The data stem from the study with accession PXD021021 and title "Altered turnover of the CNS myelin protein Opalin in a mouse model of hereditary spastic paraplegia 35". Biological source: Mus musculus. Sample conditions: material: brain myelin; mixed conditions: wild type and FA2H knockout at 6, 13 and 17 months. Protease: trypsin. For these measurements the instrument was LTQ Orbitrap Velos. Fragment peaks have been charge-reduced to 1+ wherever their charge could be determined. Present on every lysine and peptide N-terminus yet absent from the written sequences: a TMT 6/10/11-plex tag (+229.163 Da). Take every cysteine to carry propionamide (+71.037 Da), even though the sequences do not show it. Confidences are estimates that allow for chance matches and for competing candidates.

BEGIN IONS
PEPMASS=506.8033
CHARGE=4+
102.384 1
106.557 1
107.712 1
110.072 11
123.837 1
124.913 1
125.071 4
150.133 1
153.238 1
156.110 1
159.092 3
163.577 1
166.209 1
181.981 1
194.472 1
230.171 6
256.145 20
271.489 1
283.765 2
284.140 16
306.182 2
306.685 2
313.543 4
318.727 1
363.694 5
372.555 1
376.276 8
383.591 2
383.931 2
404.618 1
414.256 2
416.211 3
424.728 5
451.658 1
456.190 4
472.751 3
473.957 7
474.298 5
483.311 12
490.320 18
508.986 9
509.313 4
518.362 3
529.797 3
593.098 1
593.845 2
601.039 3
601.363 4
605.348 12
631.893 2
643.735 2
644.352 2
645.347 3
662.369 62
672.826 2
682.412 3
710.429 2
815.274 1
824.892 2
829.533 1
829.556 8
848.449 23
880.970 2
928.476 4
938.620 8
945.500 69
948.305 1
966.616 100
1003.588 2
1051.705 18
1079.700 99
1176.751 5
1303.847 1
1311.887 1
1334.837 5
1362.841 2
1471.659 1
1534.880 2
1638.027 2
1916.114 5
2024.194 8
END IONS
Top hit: EKLHIPWGDNK 0.99
Modified residues: only the fixed ones
Precursor mass error: +0.9 ppm
Source protein: Guanine nucleotide-binding protein subunit alpha-13 (Gna13, P27601)
Organism: Mus musculus
Observed mass: 2023.184 Da
Assigned peaks: 376.276 [y(1)+ +K] | 490.320 [y(2)+ +N] | 605.348 [y(3)+ +D] | 662.369 [y(4)+ +G] | 848.449 [y(5)+ +W] | 424.728 [y(5)++] | 945.500 [y(6)+ +P] | 529.797 [y(7)++ +I] | 829.556 [b(3)+ +EKL] | 966.616 [b(4)+ +H] | 1079.700 [b(5)+ +I] | 1176.751 [b(6)+ +P] | 1362.841 [b(7)+ +W] | 710.429 [b(8)++ +G] | 473.957 [b(8)+++] | 1534.880 [b(9)+ +D] | 644.352 [y(4)-H2O+] | 645.347 [y(4)-NH3+] | 416.211 [y(5)-NH3++] | 928.476 [y(6)-NH3+] | 938.620 [a(4)+] | 1051.705 [a(5)+] | 1334.837 [a(7)+] | 2024.194 [prec+] | 256.145 [internal-PW-CO] | 284.140 [internal-PW] | 456.190 [internal-PWGD] | 110.072 [H immonium] | 159.092 [W immonium] | 230.171 [whole tag]